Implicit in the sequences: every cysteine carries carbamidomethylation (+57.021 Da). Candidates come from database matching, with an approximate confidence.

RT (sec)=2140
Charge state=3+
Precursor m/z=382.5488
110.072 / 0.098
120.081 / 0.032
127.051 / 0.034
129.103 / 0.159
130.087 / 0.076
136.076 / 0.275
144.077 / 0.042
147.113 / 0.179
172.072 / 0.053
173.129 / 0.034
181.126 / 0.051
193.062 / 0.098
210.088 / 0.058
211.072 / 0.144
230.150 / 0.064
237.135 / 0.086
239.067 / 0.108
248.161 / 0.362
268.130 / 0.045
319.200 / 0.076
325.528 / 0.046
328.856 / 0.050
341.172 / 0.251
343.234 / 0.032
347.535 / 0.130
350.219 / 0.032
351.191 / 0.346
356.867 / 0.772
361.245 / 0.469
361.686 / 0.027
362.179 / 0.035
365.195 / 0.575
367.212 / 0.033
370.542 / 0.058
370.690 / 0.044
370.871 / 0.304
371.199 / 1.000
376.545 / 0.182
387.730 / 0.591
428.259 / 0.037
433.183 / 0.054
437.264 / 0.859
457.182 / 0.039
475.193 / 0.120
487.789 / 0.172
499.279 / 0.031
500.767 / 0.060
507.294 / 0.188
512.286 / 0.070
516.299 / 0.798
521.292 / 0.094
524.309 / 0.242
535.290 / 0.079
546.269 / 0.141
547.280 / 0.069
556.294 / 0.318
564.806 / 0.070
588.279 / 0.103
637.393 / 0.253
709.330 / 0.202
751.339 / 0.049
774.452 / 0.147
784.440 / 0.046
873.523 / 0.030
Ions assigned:
* 110.072 = H immonium
* 129.103 = y1-H2O
* 130.087 = y1-NH3
* 136.076 = Y immonium
* 144.077 = a2
* 147.113 = y1
* 172.072 = b2
* 181.126 = y3++
* 230.150 = y2-H2O
* 237.135 = VH internal
* 248.161 = y2
* 319.200 = y5++
* 325.528 = y8+++
* 343.234 = y3-H2O
* 350.219 = VHL internal
* 361.245 = y3
* 376.545 = precursor-H2O+++
* 387.730 = y6++
* 428.259 = y7-H2O++
* 437.264 = y7++
* 487.789 = y8++
* 507.294 = y9-H2O++
* 516.299 = y9++
* 524.309 = y4
* 637.393 = y5
* 774.452 = y6
* 873.523 = y7
Best match: NGTVHLYLTK (confidence 99%)
Molecular formula: C52H84N14O15
Calculated mass: 1144.6241 Da
Matched intensity: 49%
From protein: Suppressor of cytokine signaling 2 (SOCS2, O14508)
Position in protein: 145-154
Neutral mass: 1144.625 Da
Order taken from the database: none

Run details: This sample is of Homo sapiens origin. The proteins were cleaved with trypsin. MS/MS fragmentation: HCD.